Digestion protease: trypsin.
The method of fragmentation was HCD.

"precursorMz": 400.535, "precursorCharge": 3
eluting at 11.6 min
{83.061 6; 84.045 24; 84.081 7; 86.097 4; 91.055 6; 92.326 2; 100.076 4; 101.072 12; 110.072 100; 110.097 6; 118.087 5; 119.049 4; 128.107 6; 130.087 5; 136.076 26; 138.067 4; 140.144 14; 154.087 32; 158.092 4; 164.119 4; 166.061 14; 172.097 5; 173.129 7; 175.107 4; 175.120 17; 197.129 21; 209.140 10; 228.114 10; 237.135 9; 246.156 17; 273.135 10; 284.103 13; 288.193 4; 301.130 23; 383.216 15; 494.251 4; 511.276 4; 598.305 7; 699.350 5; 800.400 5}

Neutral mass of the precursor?
By the relation M = (m/z − 1.00728) × 3, M is 1198.583 Da.

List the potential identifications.
YHVTTSQHAR (confidence 0.99)

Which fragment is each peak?
imm(H) = 110.072; imm(Y) = 136.076; imm(Q-NH3) = 84.045; b2 = 301.130; y2 = 246.156; y1 = 175.120; y3 = 383.216; imm(Q) = 101.072; int(HV-CO) = 209.140; a2 = 273.135; int(HV) = 237.135; y5 = 598.305; y7 = 800.400; y6 = 699.350; y4 = 511.276; y4-NH3 = 494.251; y1-NH3 = 158.092